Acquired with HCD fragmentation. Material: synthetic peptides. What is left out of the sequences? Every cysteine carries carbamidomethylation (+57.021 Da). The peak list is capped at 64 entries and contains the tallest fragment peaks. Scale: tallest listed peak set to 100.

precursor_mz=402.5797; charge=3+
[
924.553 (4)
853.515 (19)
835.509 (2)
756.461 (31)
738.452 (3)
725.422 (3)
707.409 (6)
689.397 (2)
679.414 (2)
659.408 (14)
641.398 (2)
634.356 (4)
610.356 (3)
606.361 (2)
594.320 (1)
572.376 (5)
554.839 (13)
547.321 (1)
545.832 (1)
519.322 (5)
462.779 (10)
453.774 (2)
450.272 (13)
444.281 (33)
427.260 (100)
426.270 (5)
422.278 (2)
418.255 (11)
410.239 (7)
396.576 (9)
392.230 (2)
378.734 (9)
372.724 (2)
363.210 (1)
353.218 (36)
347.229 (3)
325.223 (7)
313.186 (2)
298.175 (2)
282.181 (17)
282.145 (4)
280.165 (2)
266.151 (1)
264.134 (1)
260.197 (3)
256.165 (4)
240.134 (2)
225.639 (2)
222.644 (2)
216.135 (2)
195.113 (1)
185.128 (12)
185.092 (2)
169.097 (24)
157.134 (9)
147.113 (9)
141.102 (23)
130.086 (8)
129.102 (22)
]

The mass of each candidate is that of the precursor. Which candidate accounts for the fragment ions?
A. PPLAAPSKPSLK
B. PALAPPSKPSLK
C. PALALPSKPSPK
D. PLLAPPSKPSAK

Pick B, PALAPPSKPSLK.

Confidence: 99%
Ions assigned: y8++ (427.260); b4 (353.218); y4 (444.281); y7 (756.461); b2 (169.097); a2 (141.102); y1-H2O (129.102); y8 (853.515); b3 (282.181); y6 (659.408); b5 (450.272); y11++ (554.839); internal-AL (185.128); y8-H2O++ (418.255); y9++ (462.779); y1 (147.113); y7++ (378.734); parent-H2O+++ (396.576); internal-AL-CO (157.134); y1-NH3 (130.086); internal-PPSK (410.239); a4 (325.223); y4-H2O (426.270); y10++ (519.322); y5 (572.376); internal-ALA (256.165); internal-PPS (282.145); y9 (924.553); b7 (634.356); y2 (260.197); y7-H2O (738.452); y3 (347.229); internal-PSKPSL (610.356); internal-PSL (298.175); internal-PSL-H2O (280.165); internal-PSK (313.186); b8-H2O++ (372.724); y4++ (222.644); internal-SK (216.135); a5 (422.278); internal-PS (185.092); y6-H2O (641.398); a7 (606.361); y9-H2O++ (453.774); y8-H2O (835.509); internal-APP (266.151); internal-PPS-H2O (264.134); y11-H2O++ (545.832); internal-PP (195.113); b6 (547.321)